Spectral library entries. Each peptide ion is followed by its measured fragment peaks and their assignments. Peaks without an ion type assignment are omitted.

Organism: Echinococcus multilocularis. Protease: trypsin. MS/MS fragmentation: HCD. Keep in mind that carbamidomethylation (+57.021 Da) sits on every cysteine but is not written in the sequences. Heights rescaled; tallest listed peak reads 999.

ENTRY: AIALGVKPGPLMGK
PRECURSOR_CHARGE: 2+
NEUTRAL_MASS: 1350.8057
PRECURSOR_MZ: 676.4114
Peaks
129.102 ... 840 y1-18
130.087 ... 193 y1-17
147.113 ... 229 y1
157.134 ... 963 a2
185.128 ... 932 b2
204.134 ... 336 y2
242.150 ... 167 internal ALG
256.165 ... 798 b3
335.175 ... 205 y3
365.220 ... 105 internal PGPL
496.256 ... 151 internal PGPLM
548.832 ... 123 y11^2+
584.349 ... 200 y12^2+
699.386 ... 999 y7
827.481 ... 296 y8
983.570 ... 476 y10
1096.655 ... 125 y11
1167.693 ... 224 y12
END
Certainty: 99%

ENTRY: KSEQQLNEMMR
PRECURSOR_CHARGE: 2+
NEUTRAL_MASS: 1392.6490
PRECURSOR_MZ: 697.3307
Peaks
101.071 ... 107 immonium Q
101.108 ... 181 a1
158.092 ... 92 y1-17
175.119 ... 601 y1
198.124 ... 99 b2-18
216.135 ... 116 b2
217.082 ... 117 internal SE
257.124 ... 83 internal QQ
306.159 ... 121 y2
327.167 ... 107 b3-18
345.178 ... 135 b3
437.200 ... 233 y3
566.243 ... 205 y4
680.286 ... 541 y5
688.332 ... 130 prec-18^2+
688.819 ... 265 prec-17^2+
793.368 ... 619 y6
903.420 ... 84 y7-18
921.428 ... 575 y7
1031.480 ... 96 y8-18
1032.460 ... 161 y8-17
1049.485 ... 525 y8
1178.527 ... 406 y9
1247.553 ... 121 y10-18
1248.524 ... 124 y10-17
1265.561 ... 999 y10
END
Certainty: 99%

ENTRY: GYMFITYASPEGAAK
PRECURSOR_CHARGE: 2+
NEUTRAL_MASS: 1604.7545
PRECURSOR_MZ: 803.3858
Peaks
120.081 ... 207 immonium F
129.102 ... 278 y1-18
130.086 ... 116 y1-17
136.076 ... 255 immonium Y
147.113 ... 209 y1
193.097 ... 413 a2
218.150 ... 126 y2
221.092 ... 538 b2
227.102 ... 91 internal PE
251.121 ... 224 internal MF-28
279.116 ... 215 internal MF
284.122 ... 110 internal PEG
346.210 ... 289 y4
352.132 ... 806 b3
355.161 ... 157 internal PEGA
471.206 ... 95 a4
499.201 ... 111 b4
572.305 ... 845 y6
659.337 ... 618 y7
730.371 ... 485 y8
893.434 ... 480 y9
994.484 ... 999 y10
1107.571 ... 284 y11
END
Certainty: 99%